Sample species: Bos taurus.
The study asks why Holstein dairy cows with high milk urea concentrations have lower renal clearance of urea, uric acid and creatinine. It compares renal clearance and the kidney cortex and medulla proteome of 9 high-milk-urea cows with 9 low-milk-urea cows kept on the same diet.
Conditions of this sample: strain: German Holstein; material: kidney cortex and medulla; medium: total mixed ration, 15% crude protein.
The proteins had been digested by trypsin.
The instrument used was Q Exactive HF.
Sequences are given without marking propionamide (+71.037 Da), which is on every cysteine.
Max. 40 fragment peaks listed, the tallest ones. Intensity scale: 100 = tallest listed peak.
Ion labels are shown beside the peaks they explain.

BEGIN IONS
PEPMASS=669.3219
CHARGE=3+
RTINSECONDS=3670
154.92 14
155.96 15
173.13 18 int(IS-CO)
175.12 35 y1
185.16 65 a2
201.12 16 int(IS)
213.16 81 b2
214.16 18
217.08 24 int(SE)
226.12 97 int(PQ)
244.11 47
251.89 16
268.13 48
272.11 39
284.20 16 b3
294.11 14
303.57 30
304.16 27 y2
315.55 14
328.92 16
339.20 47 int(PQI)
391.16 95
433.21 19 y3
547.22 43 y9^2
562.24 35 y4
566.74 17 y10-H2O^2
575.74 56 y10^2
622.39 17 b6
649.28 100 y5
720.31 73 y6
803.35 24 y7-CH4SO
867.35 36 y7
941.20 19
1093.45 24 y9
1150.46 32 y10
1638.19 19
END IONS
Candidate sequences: {"VLAPQISFGPEM[+15.9949]ASEEER": "almost certain"}
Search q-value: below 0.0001; Measured neutral mass: 2004.944 Da